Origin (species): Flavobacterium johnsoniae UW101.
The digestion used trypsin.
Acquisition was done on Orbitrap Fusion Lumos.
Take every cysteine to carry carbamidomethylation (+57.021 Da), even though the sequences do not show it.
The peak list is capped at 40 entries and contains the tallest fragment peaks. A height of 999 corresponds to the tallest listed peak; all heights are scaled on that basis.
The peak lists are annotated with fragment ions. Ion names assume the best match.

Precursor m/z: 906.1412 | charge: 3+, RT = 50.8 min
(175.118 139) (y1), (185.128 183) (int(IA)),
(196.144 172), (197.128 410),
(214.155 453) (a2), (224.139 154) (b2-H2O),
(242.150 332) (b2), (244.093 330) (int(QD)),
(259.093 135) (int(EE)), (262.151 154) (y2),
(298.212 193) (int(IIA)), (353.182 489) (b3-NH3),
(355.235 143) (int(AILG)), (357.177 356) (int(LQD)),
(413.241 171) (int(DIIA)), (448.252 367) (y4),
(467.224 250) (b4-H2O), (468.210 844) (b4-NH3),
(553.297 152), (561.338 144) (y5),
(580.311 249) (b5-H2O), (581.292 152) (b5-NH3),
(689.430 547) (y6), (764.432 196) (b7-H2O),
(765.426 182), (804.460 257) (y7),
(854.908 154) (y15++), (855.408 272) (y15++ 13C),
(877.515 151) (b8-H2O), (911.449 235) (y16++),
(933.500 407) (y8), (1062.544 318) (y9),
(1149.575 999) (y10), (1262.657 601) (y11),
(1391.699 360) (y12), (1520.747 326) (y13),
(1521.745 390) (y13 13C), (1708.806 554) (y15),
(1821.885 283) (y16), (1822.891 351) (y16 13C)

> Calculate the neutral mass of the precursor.
(m/z − 1.00728) × 3 = 2715.402 Da.

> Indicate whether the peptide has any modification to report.
Negative.

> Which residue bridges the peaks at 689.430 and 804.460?
The peaks are 115.030 apart, matching aspartate (D) with residue mass 115.027.

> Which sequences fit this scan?
1. QLQDIIAILGMEELSEEDKLSVSR - 99%

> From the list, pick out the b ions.
b2.

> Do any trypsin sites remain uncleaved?
n = 1; after K19.

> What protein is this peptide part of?
ATP synthase subunit beta (atpD, A5FLS1), residues 409 to 432.